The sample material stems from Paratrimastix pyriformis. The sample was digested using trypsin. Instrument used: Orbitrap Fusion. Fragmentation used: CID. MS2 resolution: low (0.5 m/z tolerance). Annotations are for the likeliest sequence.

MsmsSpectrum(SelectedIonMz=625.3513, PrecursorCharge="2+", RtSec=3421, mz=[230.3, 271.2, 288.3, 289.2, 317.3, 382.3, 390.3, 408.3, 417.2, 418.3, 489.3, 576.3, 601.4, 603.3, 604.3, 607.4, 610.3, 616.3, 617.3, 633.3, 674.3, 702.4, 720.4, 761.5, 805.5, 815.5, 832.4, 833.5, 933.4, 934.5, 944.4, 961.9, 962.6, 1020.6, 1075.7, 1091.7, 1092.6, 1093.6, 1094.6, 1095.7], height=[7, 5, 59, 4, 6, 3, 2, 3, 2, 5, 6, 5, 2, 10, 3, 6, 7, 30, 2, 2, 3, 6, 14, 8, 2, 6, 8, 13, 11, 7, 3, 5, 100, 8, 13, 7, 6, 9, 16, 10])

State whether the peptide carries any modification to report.
Yes. What should be reported: a TMT 6/10/11-plex tag on the N-terminus.

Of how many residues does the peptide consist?
10 amino acid residues.

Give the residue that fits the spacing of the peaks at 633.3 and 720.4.
A difference of 87.1 is observed; it matches serine (S), residue mass 87.0.

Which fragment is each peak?
m/z 962.6: b8
m/z 288.3: y2
m/z 616.3: precursor-H2O^2
m/z 720.4: b6
m/z 1075.7: b9
m/z 833.5: b7
m/z 933.4: y9
m/z 832.4: y8
m/z 761.5: y7
m/z 702.4: b6-H2O
m/z 489.3: b3
m/z 317.3: b1
m/z 576.3: b4
m/z 271.2: y2-NH3
m/z 418.3: b2
m/z 674.3: y6
m/z 944.4: b8-H2O
m/z 417.2: y3
m/z 633.3: b5
m/z 805.5: a7
m/z 390.3: a2

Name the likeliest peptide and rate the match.
(+229.16)-STASGSIEIR (99%)

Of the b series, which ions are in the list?
b1, b2, b3, b4, b5, b6, b7, b8 and b9.

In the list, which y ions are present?
y2, y3, y6, y7, y8 and y9.